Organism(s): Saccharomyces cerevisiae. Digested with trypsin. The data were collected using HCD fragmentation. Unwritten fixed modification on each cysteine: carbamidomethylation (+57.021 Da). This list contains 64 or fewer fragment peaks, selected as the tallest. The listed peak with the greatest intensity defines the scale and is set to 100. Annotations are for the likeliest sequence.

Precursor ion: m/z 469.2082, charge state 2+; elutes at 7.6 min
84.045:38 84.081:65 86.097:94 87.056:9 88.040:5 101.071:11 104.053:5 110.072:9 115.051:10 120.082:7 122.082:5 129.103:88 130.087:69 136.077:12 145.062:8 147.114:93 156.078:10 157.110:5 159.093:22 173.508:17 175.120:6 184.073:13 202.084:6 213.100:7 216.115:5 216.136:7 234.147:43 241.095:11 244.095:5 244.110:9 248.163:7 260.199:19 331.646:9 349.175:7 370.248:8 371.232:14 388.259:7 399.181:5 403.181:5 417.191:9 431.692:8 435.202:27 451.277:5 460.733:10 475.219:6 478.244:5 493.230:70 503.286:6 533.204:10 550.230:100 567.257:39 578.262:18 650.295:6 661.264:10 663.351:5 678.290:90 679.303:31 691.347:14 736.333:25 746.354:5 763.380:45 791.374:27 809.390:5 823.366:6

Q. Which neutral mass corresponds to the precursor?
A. That works out to 936.402 Da: (m/z − 1.00728) × 2.

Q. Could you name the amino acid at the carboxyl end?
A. K, lysine.

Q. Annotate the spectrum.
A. y1+ +K 147.114, y2+ +S 234.147, y3+ +D 349.175, y5+ +GS 493.230, y7+ +GW 736.333, y8+ +S 823.366, b2+ +GG 115.051, b3+ +S 202.084, y1-H2O+ 129.103, y1-NH3+ 130.087, y2-H2O+ 216.136, y5-H2O+ 475.219, y6-NH3++ 331.646, y8-H2O++ 403.181, y9-H2O++ 431.692, b3-H2O+ 184.073, b4-H2O+ 241.095, a2+ 87.056, imm(K-NH3) 84.081, imm(D) 88.040, imm(W) 159.093

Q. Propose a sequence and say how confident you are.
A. GGSGWGSDSK - near certain, 99%

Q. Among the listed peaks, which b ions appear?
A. b2 and b3.

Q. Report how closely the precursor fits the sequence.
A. Calculation gives m/z 469.2041, hence an error of +8.7 ppm.